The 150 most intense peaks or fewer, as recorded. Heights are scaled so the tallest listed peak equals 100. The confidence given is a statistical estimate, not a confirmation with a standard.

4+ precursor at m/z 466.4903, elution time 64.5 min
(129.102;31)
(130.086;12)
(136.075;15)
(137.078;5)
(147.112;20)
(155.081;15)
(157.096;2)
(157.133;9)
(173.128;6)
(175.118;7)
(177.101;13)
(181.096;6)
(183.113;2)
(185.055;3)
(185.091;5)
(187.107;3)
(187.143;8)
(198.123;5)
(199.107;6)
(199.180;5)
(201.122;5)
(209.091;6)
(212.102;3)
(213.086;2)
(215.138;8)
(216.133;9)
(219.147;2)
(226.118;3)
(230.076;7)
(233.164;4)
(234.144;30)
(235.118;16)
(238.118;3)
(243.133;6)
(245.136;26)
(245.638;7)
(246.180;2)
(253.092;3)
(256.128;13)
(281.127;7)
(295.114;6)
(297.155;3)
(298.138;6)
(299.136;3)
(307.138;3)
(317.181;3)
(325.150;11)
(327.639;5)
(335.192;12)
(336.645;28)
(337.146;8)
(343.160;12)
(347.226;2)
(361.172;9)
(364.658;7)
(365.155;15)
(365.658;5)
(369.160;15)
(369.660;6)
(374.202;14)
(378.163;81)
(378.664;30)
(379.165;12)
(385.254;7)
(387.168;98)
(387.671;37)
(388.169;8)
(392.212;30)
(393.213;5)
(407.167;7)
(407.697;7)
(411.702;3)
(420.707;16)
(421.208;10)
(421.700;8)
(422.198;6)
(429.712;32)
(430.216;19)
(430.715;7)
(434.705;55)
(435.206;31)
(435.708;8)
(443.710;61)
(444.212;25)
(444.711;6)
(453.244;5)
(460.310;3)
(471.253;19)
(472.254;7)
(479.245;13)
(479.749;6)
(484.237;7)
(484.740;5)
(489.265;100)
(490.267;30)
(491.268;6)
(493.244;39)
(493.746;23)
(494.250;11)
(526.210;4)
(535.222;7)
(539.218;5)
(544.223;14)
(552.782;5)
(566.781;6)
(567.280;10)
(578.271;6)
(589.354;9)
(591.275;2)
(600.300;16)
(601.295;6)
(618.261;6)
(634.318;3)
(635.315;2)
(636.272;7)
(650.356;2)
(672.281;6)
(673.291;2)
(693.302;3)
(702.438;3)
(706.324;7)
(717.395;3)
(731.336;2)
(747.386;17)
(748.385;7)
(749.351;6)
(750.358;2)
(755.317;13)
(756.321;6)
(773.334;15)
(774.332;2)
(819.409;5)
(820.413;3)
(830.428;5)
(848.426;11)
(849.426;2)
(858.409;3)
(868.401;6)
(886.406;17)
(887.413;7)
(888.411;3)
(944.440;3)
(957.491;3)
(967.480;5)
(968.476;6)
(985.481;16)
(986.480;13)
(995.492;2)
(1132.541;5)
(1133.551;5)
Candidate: HPGDHQTIVFLEPGTSK
Assignment confidence: 99%
Elemental formula: C83H127N23O26
Theoretical neutral mass: 1861.9323 Da
Error: -0.1 ppm
Intensity explained: 70%
Backbone bonds with an ion: 13 of 16
From protein: CD109 (MEDL_2887, A0A8S3PUP2)
Residues: 843-859
Assignments: y1 +K = 147.112, y2 +S = 234.144, y3 +T = 335.192, y4 +G = 392.212, y5 +P = 489.265, y5^2+ = 245.136, b2 +HP = 235.118, b4 +GD = 407.167, b5 +H = 544.223, b6 +Q = 672.281, b6^2+ = 336.645, b7 +T = 773.334, b7^2+ = 387.168, b8 +I = 886.406, b8^2+ = 443.710, b9 +V = 985.481, b9^2+ = 493.244, b10 +F = 1132.541, b10^2+ = 566.781, y1-18 = 129.102, y1-17 = 130.086, y2-18 = 216.133, y3-18 = 317.181, y4-18 = 374.202, y5-18 = 471.253, y6-18 = 600.300, b5-18 = 526.210, b6-18^2+ = 327.639, b7-18 = 755.317, b7-18^2+ = 378.163, b8-18 = 868.401, b8-18^2+ = 434.705, b9-18 = 967.480, b9-18^2+ = 484.237, a9 = 957.491, int(PG) = 155.081, int(TI-28) = 187.143, int(TI) = 215.138, int(PGT-18) = 238.118, int(LE) = 243.133, int(DH) = 253.092, int(PGT) = 256.128, int(PGTS) = 343.160, int(PGDHQ) = 535.222, int(PGDHQT) = 636.272, y5^2+ isotope = 245.638, b6^2+ isotope = 337.146, b7-18^2+ isotope = 378.664, b7-18^2+ 2nd isotope = 379.165, b7^2+ isotope = 387.671, b7^2+ 2nd isotope = 388.169, y4 isotope = 393.213, b8-18^2+ isotope = 435.206, b8-18^2+ 2nd isotope = 435.708, b8^2+ isotope = 444.212, b8^2+ 2nd isotope = 444.711, y5-18 isotope = 472.254, b9-18^2+ isotope = 484.740, y5 isotope = 490.267, y5 2nd isotope = 491.268, b9^2+ isotope = 493.746, b9^2+ 2nd isotope = 494.250, b7-18 isotope = 756.321, b7 isotope = 774.332, b8 isotope = 887.413, b8 2nd isotope = 888.411, b9-18 isotope = 968.476, b9 isotope = 986.480, b10 isotope = 1133.551

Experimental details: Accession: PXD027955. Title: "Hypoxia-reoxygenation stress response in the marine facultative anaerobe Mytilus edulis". Sampled organism(s): Mytilus edulis. Conditions of this sample: material: digestive gland mitochondria; extract: phosphoprotein enrichment; treatment: normoxic control. The enzyme used for digestion was trypsin. Analysis was carried out on Q Exactive.